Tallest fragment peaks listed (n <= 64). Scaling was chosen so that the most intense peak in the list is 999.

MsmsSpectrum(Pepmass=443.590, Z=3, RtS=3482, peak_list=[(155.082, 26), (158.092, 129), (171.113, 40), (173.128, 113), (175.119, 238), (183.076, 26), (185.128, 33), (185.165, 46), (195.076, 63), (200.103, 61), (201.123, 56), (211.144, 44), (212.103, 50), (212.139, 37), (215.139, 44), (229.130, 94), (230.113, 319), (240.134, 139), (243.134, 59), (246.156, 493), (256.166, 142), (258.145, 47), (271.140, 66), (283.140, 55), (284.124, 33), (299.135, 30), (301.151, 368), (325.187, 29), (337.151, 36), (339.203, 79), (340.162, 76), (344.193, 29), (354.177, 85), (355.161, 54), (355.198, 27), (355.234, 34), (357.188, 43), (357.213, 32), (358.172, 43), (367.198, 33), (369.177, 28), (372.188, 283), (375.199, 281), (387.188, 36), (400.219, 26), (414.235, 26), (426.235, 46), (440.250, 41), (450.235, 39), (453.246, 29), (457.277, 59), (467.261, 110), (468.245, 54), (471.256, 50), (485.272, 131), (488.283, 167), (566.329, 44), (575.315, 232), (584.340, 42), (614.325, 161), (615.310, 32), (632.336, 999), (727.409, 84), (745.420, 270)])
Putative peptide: TQAALVLGSLEAR
Certainty: 99%
Monoisotopic mass: 1327.7460 Da | Intensity explained: 89% | Backbone bonds with an ion: 11 of 12 | Source protein: Formimidoyltransferase-cyclodeaminase (Ftcd, Q91XD4) | Residues whose order the peaks leave open: T1-Q2
Assigned peaks: 175.119 is y1; 246.156 is y2; 375.199 is y3; 488.283 is y4; 575.315 is y5; 632.336 is y6; 745.420 is y7; 230.113 is b2; 301.151 is b3; 372.188 is b4; 485.272 is b5; 584.340 is b6; 158.092 is y1-NH3; 229.130 is y2-NH3; 357.188 is y3-H2O; 358.172 is y3-NH3; 471.256 is y4-NH3; 614.325 is y6-H2O; 615.310 is y6-NH3; 727.409 is y7-H2O; 414.235 is y8-NH3++; 212.103 is b2-H2O; 283.140 is b3-H2O; 284.124 is b3-NH3; 354.177 is b4-H2O; 355.161 is b4-NH3; 467.261 is b5-H2O; 468.245 is b5-NH3; 566.329 is b6-H2O; 344.193 is a4; 457.277 is a5; 171.113 is internal-LG; 173.128 is internal-SL-CO; 185.128 is internal-AL; 200.103 is internal-QA; 201.123 is internal-SL; 215.139 is internal-LE-CO; 240.134 is internal-LGS-H2O; 243.134 is internal-LE; 256.166 is internal-AAL; 258.145 is internal-LGS; 271.140 is internal-QAA; 355.234 is internal-AALV; 357.213 is internal-VLGS; 387.188 is internal-GSLE

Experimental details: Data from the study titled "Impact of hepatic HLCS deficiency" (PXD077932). The material is from Mus musculus. Sample conditions: run type: fraction series; material: liver; genotype: Hlcs floxed; time: 24 h fasted; tmt mix: eGFP-injected control and iCre-injected Hlcs liver knockout; fraction: 22. Cleavage enzyme: trypsin. The fragmentation method was HCD, and the measurements were made on Orbitrap Fusion Lumos.